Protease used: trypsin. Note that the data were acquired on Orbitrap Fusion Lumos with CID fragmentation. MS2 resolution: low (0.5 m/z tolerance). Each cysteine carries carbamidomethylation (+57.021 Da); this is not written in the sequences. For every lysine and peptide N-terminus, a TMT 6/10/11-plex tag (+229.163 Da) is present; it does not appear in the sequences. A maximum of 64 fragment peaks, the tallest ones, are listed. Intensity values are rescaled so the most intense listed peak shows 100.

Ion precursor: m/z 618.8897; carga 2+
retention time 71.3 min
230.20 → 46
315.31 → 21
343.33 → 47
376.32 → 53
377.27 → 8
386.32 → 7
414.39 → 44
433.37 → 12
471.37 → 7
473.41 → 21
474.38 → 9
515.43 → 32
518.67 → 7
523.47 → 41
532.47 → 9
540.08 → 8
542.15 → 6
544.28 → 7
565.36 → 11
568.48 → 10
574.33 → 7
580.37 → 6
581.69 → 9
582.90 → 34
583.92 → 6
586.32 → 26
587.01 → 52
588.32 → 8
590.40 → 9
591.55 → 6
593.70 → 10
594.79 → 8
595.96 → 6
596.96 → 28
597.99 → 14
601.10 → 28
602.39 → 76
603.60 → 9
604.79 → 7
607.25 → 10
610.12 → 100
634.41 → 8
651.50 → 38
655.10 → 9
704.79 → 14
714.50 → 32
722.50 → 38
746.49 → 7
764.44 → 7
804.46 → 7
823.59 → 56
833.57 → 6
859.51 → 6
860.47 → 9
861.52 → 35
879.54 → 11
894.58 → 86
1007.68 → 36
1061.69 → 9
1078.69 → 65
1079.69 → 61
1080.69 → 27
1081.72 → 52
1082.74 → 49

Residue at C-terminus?
K (lysine).

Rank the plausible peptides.
LATAQFK
Confidence: 0.99

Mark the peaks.
precursor-H2O++ (610.12), y6 (894.58), y5 (823.59), y1 (376.32), b1 (343.33), b2 (414.39), y2 (523.47), y4 (722.50), y3 (651.50), b6 (861.52), b5 (714.50), b3 (515.43), b4 (586.32), a1 (315.31), b4-H2O (568.48), y3-NH3 (634.41), y1 13C (377.27), a2 (386.32), a6 (833.57)